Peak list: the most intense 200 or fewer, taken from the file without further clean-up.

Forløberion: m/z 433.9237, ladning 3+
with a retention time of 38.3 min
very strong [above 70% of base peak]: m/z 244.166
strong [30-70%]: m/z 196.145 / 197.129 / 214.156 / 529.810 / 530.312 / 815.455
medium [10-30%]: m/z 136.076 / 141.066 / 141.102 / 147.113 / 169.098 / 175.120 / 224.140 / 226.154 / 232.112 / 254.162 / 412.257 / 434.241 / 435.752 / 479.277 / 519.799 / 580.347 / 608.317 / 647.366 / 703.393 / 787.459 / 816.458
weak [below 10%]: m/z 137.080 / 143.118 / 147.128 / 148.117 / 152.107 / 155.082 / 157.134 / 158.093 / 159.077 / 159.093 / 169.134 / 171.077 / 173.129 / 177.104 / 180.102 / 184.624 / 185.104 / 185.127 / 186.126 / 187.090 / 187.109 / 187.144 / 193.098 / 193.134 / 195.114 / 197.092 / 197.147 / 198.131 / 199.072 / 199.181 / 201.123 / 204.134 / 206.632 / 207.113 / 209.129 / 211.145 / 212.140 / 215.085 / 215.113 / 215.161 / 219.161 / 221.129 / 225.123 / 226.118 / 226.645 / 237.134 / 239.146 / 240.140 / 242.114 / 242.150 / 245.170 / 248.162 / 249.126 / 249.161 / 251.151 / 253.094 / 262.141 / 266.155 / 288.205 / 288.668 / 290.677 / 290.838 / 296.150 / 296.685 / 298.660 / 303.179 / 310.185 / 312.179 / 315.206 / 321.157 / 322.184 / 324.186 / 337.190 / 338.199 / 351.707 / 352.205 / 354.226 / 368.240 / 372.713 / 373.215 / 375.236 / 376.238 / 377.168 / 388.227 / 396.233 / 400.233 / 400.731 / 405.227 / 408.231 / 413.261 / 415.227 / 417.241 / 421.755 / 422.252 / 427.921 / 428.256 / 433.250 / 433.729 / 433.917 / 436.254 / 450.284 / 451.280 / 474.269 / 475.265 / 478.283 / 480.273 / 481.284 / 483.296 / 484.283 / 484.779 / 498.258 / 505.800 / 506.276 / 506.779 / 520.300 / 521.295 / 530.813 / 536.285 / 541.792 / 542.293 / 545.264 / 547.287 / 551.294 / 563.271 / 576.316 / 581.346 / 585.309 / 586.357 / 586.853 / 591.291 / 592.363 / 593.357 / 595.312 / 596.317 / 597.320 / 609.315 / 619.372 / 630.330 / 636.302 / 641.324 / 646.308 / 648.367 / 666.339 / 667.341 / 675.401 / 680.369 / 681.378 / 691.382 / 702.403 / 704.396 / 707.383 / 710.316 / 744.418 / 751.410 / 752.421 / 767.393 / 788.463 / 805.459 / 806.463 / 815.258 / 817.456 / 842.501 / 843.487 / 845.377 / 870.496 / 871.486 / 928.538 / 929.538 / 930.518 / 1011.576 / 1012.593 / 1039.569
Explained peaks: 141.102 int PA-CO, 147.113 y1, 148.117 y1+i, 169.098 int PA, 206.632 y4^2, 211.145 int LP, 214.156 a2, 215.161 a2+i, 224.140 b2-H2O, 225.123 b2-NH3, 226.118 int PQ, 226.154 y2-H2O, 242.150 b2, 244.166 y2, 245.170 y2+i, 254.162 int PR, 290.677 y6^2, 296.685 b5^2, 315.206 y3, 337.190 int PAPA, 351.707 b6-H2O^2, 400.233 b7-H2O^2, 400.731 b7-H2O^2+i, 412.257 y4, 413.261 y4+i, 427.921 p-H2O^3, 428.256 p-H2O^3+i, 434.241 int PAPAP, 435.752 b8-H2O^2, 436.254 b8-H2O^2+i, 478.283 b4-NH3, 479.277 int PRPQ, 481.284 y9^2, 483.296 y5, 484.283 b9-H2O^2, 519.799 b10-H2O^2, 520.300 b10-H2O^2+i, 521.295 y10-NH3^2, 529.810 y10^2, 530.312 y10^2+i, 530.813 y10^2+2i, 580.347 y6, 581.346 y6+i, 586.357 y11^2, 592.363 b5, 647.366 int PRPQPA, 648.367 int PRPQPA+i, 691.382 y7-NH3, 702.403 b6-H2O, 703.393 b6-NH3, 704.396 b6-NH3+i, 805.459 y8, 806.463 y8+i, 870.496 b8-H2O, 871.486 b8-NH3, 1039.569 b10-NH3
Potential peptides:
1. QLPRPQPAPAPK | 99%
Modified residues: none
Chemical formula: C59H98N18O15
Share of listed intensity explained: 50%
Bonds covered: 11 of 11
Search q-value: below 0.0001
Measured neutral mass: 1298.749 Da
Order not shown by the fragments: none

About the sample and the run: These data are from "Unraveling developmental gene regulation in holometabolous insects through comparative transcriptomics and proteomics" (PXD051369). The sample derives from Bombyx mori. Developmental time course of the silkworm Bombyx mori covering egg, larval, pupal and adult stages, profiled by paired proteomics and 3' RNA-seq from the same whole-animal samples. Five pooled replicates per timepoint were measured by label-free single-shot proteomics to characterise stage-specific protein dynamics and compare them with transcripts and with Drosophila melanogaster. Sample conditions: material: whole animal; time: pupa, day 3 post-pupation; stage: pupa. The proteins had been digested by trypsin. Recorded with HCD fragmentation (instrument: Orbitrap Exploris 480).